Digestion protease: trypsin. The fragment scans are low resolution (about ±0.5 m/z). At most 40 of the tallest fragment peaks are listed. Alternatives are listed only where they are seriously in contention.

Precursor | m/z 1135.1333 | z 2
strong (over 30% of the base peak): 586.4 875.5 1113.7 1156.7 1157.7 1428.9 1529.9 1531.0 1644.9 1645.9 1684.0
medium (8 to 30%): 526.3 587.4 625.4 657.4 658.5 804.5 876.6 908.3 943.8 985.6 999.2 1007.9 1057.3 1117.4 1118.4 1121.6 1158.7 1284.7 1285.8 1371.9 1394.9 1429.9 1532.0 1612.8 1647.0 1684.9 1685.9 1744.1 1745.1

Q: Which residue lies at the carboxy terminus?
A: The residue is lysine (K).

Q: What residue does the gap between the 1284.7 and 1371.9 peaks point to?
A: Subtraction gives 87.2, which matches the residue mass of serine (S) (87.0).

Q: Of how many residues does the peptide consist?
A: Its length is 24 residues.

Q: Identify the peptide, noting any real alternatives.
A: GVVQAAVDTGSKPAIAFAPTGLAK 99%

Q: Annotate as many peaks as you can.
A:
526.3 → b6+
586.4 → y6+
587.4 → y6+ M+1
625.4 → b7+
657.4 → y7+
658.5 → y7+ M+1
804.5 → y8+
875.5 → y9+
876.6 → y9+ M+1
908.3 → y19++
943.8 → y20++
985.6 → b11+
1007.9 → y21++
1057.3 → y22++
1113.7 → b12+
1156.7 → y12+
1157.7 → y12+ M+1
1284.7 → y13+
1285.8 → y13+ M+1
1371.9 → y14+
1394.9 → b15+
1428.9 → y15+
1429.9 → y15+ M+1
1529.9 → y16+
1531.0 → y16+ M+1
1612.8 → b17+
1644.9 → y17+
1645.9 → y17+ M+1
1684.0 → b18+
1684.9 → b18+ M+1
1744.1 → y18+
1745.1 → y18+ M+1

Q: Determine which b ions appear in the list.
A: b6, b7, b11, b12, b15, b17 and b18.

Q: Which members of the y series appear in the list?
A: y6, y7, y8, y9, y12, y13, y14, y15, y16, y17, y18, y19, y20, y21 and y22.

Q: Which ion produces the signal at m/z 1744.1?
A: The signal at m/z 1744.1 corresponds to y18+, namely the last 18 residues (VDTGSKPAIAFAPTGLAK), charge 1+.

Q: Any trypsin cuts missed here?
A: No site was missed.